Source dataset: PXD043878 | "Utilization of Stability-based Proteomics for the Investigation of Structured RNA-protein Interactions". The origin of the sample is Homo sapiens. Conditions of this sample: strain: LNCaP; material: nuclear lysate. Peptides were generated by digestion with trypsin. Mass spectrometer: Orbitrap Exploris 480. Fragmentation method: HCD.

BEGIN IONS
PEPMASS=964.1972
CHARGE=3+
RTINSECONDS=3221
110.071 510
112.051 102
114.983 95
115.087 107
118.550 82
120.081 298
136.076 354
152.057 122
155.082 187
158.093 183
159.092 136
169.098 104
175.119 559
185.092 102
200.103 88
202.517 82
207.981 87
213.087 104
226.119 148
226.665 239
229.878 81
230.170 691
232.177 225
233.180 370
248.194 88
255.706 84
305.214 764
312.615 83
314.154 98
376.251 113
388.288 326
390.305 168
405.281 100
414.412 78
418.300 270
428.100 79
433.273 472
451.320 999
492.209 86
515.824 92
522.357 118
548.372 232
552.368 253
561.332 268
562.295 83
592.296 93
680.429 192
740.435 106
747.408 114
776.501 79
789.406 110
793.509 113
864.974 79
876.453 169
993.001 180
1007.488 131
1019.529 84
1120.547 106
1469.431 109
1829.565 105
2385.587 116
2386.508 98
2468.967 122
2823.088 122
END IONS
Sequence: [TMTpro]-QQWEMK[TMTpro]TEEADLLQTK[TMTpro]
Confidence: 0.99
Calculated mass: 2889.5728 Da
Precursor mass error: -1.0 ppm
Matched intensity: 32%
Bond coverage: 10 of 15
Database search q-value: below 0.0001
Source protein: Structural maintenance of chromosomes protein 2 (SMC2, O95347)
Residues: 717-732
Species: Homo sapiens
Observed mass: 2889.570 Da
Stretches of unproven order: K6-D11
Peak assignments: y1 451.320, y2 552.368, y3 680.429, y4 793.509, b1 433.273, b2 561.332, b3 747.408, b4 876.453, b5 1007.488, b11++ 993.001, a1 405.281, immonium W 159.092, intact tag 305.214